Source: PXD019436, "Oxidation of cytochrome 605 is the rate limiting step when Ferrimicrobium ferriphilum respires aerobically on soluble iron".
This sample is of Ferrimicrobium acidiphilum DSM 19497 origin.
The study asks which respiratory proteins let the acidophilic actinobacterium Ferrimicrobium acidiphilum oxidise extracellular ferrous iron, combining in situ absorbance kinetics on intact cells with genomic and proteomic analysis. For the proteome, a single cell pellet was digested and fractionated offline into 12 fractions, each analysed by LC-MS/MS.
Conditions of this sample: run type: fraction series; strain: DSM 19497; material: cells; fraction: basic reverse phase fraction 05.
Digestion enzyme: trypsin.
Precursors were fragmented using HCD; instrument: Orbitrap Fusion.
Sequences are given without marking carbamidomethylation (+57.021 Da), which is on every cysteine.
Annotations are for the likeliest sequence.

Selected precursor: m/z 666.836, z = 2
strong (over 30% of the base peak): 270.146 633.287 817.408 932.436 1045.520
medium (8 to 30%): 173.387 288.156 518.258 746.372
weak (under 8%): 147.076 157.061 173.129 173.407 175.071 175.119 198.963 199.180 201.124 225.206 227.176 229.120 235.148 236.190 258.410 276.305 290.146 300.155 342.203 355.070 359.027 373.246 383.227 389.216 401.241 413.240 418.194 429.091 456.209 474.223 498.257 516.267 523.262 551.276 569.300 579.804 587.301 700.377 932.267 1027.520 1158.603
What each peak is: a2+ at 147.08; b2-H2O+ at 157.06; SL-CO internal at 173.13; b2+ at 175.07; y1+ at 175.12; LL-CO internal at 199.18; SL internal at 201.12; LL internal at 227.18; LD internal at 229.12; b3-H2O+ at 270.15; b3+ at 288.16; y2+ at 290.15; LDA internal at 300.16; LLD internal at 342.20; a4+ at 373.25; b4-H2O+ at 383.23; y3+ at 389.22; b4+ at 401.24; LLDA internal at 413.24; b5-H2O+ at 498.26; b5+ at 516.27; y4+ at 518.26; y9++ at 523.26; b6-H2O+ at 569.30; y10++ at 579.80; b6+ at 587.30; y5+ at 633.29; y6+ at 746.37; y7+ at 817.41; y8+ at 932.44; y9+ at 1045.52; y10+ at 1158.60
Putative IDs:
1. SSLLDAIDEVDR (99%)
Molecular formula: C55H93N15O23
Monoisotopic mass: 1331.6569 Da
Matched intensity: 90%
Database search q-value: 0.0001
Taxon: Ferrimicrobium acidiphilum
Measured neutral mass: 1331.657 Da
Order not fixed by the main ion series: none